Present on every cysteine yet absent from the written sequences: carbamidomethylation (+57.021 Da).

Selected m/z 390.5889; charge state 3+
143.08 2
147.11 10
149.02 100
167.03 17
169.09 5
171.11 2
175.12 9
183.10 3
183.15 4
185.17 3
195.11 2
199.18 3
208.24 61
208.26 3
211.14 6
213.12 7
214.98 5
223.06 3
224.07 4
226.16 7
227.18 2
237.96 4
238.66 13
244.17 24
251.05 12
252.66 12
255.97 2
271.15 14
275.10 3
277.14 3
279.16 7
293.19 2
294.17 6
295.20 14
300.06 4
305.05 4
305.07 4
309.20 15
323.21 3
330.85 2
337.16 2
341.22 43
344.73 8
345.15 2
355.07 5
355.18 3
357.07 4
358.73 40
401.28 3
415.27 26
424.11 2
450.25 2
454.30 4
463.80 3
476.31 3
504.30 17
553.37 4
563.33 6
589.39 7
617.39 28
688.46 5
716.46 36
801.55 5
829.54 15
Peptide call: HRPLIVLPPK, 99%
Formula: C56H96N16O11
Precursor mass error: +0.4 ppm
Explained intensity: 49%
Bonds covered: 7 of 9
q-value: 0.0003
Species: Mus musculus
Precursor neutral mass: 1168.745 Da
Residues whose order the peaks leave open: H1-R2, P3-L4
Peak annotations: 341.22 y3; 358.73 b6²⁺; 716.46 b6; 617.39 b5; 415.27 b7²⁺; 244.17 y2; 504.30 b4; 309.20 b5²⁺; 829.54 b7; 252.66 b4²⁺; 147.11 y1; 589.39 a5; 226.16 y2-H2O; 294.17 b2; 211.14 int PL; 801.55 a7; 688.46 a6; 454.30 y4; 183.15 int PL-CO; 553.37 y5; 199.18 int LI-CO; 277.14 b2-NH3; 323.21 y3-H2O; 463.80 b8²⁺; 476.31 a4; 171.11 y3²⁺; 195.11 int PP; 227.18 int LI

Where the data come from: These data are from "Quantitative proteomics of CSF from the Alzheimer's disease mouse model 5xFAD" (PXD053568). The sample was taken from Mus musculus. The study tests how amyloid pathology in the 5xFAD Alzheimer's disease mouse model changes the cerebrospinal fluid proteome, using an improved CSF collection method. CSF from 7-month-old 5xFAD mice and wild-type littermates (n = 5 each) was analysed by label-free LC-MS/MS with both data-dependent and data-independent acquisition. Experimental condition: material: cerebrospinal fluid. Protease used: trypsin. Setup: Q Exactive HF, HCD.